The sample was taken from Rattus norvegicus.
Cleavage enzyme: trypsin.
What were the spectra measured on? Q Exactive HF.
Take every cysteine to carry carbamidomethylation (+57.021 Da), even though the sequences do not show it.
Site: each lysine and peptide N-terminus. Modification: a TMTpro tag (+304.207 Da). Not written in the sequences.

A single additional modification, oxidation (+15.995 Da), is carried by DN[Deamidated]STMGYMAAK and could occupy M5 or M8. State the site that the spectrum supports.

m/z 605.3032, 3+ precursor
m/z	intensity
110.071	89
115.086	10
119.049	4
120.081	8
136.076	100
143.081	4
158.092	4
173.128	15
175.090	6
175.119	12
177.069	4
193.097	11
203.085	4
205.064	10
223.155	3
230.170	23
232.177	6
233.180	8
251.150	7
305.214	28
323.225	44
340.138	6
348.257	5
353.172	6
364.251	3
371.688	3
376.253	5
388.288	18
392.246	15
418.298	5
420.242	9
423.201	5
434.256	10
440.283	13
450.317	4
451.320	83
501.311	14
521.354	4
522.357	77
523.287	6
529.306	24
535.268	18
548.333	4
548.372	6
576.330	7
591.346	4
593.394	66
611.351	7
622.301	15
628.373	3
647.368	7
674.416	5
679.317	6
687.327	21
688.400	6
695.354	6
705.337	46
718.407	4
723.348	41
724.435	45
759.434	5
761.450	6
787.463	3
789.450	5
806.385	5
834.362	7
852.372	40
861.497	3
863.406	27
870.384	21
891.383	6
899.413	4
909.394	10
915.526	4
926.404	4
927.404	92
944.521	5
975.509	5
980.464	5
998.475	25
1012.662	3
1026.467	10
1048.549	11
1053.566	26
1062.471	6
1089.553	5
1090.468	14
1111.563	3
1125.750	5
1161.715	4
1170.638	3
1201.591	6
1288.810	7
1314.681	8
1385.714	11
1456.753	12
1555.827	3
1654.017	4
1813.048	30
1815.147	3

The site turns out to be M5: DN[Deamidated]STM[Oxidation]GYMAAK. M5 fits y(4) at 724.435, b(5) at 870.384 and b(6) at 927.404; the alternative, M8, fails to.

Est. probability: 99%
Assigned peaks:
136.076  Y immonium
927.404  b(6)
451.320  y(1)
522.357  y(2)
593.394  y(3)
705.337  b(4)-H2O
724.435  y(4)
723.348  b(4)
852.372  b(5)-H2O
305.214  intact tag
863.406  b(6)-CH4SO
870.384  b(5)
535.268  b(2)
622.301  b(3)
392.246  a(1)
1090.468  b(7)
115.086  int AA-CO
205.064  int M[Oxidation]G
909.394  b(6)-H2O
1026.467  b(7)-CH4SO
420.242  b(1)
1062.471  a(7)
695.354  a(4)
175.090  int MA-CO
806.385  b(5)-CH4SO
944.521  y(6)
143.081  int AA
177.069  int M[Oxidation]G-CO
203.085  int MA
899.413  a(6)